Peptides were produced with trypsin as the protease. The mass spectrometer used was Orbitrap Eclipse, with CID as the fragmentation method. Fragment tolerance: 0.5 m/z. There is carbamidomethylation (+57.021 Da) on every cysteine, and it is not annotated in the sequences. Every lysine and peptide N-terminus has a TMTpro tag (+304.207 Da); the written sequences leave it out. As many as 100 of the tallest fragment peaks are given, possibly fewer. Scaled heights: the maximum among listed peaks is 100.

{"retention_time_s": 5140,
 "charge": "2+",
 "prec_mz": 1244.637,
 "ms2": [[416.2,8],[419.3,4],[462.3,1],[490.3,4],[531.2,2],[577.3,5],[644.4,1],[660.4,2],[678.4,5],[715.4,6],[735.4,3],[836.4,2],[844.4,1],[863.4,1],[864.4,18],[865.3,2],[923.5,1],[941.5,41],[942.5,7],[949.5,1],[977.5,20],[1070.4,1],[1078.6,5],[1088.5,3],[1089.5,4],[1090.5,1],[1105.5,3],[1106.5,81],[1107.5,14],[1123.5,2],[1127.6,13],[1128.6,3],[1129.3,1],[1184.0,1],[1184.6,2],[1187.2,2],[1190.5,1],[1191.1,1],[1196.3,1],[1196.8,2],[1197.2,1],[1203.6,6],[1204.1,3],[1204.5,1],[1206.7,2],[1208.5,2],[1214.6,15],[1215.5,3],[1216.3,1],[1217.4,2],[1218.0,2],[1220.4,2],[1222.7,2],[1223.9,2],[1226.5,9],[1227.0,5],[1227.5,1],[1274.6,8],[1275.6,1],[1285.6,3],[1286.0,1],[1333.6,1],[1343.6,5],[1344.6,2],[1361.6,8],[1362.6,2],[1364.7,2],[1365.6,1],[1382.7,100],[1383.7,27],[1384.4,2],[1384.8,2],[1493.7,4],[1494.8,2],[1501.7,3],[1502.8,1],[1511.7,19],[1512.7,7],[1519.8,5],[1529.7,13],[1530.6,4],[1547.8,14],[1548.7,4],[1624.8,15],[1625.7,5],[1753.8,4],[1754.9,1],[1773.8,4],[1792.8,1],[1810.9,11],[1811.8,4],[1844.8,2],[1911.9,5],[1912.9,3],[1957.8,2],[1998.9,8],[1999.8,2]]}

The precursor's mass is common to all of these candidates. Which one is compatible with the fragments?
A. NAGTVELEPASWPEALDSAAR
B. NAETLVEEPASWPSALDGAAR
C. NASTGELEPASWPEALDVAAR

C, NASTGELEPASWPEALDVAAR. Count the b and y ions that match: 4 for A, 5 for B and 31 for C.

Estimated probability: 99%
Fragment annotation: 416.2 y4; 644.4 y6; 715.4 y7; 844.4 y8; 941.5 y9; 1127.6 y10; 1214.6 y11; 1285.6 y12; 1382.7 y13; 1511.7 y14; 1624.8 y15; 1753.8 y16; 1810.9 y17; 1911.9 y18; 1998.9 y19; 419.3 b1; 490.3 b2; 577.3 b3; 678.4 b4; 735.4 b5; 864.4 b6; 977.5 b7; 1106.5 b8; 1203.6 b9; 1274.6 b10; 1361.6 b11; 1547.8 b12; 1773.8 b14; 1364.7 y13-H2O; 1493.7 y14-H2O; 1088.5 b8-H2O; 1089.5 b8-NH3; 1343.6 b11-H2O; 1529.7 b12-H2O; 836.4 a6; 1078.6 a8; 1519.8 a12; 865.3 b6 13C; 942.5 y9 13C; 1090.5 b8-NH3 13C; 1107.5 b8 13C; 1128.6 y10 13C; 1215.5 y11 13C; 1275.6 b10 13C; 1362.6 b11 13C; 1383.7 y13 13C; 1512.7 y14 13C; 1548.7 b12 13C; 1625.7 y15 13C; 1754.9 y16 13C; 1811.8 y17 13C; 1912.9 y18 13C; 1999.8 y19 13C